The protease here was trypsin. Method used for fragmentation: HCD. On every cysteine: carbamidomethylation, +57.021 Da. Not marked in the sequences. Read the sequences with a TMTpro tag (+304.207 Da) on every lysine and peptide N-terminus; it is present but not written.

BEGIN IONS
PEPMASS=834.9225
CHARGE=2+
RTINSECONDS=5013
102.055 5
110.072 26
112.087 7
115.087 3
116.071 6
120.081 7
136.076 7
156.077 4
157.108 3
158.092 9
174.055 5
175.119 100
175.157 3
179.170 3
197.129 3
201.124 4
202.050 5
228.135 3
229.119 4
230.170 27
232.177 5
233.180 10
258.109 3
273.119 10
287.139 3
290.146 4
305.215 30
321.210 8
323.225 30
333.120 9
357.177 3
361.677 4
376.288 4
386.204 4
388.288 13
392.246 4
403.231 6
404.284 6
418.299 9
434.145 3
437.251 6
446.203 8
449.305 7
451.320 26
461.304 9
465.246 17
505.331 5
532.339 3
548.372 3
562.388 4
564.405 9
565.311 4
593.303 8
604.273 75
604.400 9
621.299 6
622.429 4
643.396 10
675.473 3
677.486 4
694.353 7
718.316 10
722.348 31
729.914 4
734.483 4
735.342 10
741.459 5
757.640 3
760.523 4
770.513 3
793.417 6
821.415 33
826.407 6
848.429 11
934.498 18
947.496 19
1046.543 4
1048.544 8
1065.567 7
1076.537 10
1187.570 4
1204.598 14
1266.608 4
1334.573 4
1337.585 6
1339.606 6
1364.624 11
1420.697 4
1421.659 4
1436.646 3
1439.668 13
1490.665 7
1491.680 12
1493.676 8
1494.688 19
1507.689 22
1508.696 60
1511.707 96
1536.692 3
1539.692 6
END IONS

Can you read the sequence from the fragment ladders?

Precursor: m/z 834.9225; charge: 2+; neutral mass: 1667.830 Da.

y ladder from the C-terminus, baseline water + proton = 19.018:
y1 175.119: +156.101 = R
y2 290.146: +115.027 = D
y3 403.231: +113.085 = L/I
y ion 621.299: +218.068 = possibly A + M(+15.99), or M + S (order not shown)
y ion 735.342: +114.043 = N
y ion 848.429: +113.087 = L/I
y ion 947.496: +99.067 = V
y ion 1076.537: +129.041 = E
y ion 1204.598: +128.061 = Q
From the final y ion to the full peptide (MH+): 464.24 = C(+57.02) with the terminal +304.21

In the b series, reading runs from the N-terminus and begins at a proton (1.007):
b1 465.246: +464.239 = C(+57.02) with the terminal +304.21
b2 593.303: +128.057 = Q
b3 722.348: +129.045 = E
b4 821.415: +99.067 = V
b5 934.498: +113.083 = L/I
b6 1048.544: +114.046 = N
b ion 1266.608: +218.064 = possibly A + M(+15.99), or M + S (order not shown)
What remains between the final b ion and the whole peptide (MH+, less water)? 384.22 = an unassigned stretch

From these steps alone: CQEVLN(218.064 Da)LDR. Read L as L or I.

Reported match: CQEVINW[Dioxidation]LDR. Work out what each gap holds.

W[Dioxidation] accounts for the 218.064 gap (calc. 218.069).
The whole peptide comes to 1667.826 Da, against 1667.830 measured.

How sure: high, 90%
Annotated peaks:
175.119 y1
290.146 y2
403.231 y3
621.299 y4
735.342 y5
848.429 y6
947.496 y7
1076.537 y8
1204.598 y9
465.246 b1
593.303 b2
722.348 b3
821.415 b4
934.498 b5
1048.544 b6
1266.608 b7
157.108 y1-H2O
158.092 y1-NH3
273.119 y2-NH3
386.204 y3-NH3
604.273 y4-NH3
718.316 y5-NH3
1187.570 y9-NH3
437.251 a1
565.311 a2
694.353 a3
793.417 a4
826.407 p-NH3++
357.177 int(QEV)
446.203 int(INW[Dioxidation])
102.055 immonium E
112.087 immonium R-NH3
305.215 intact tag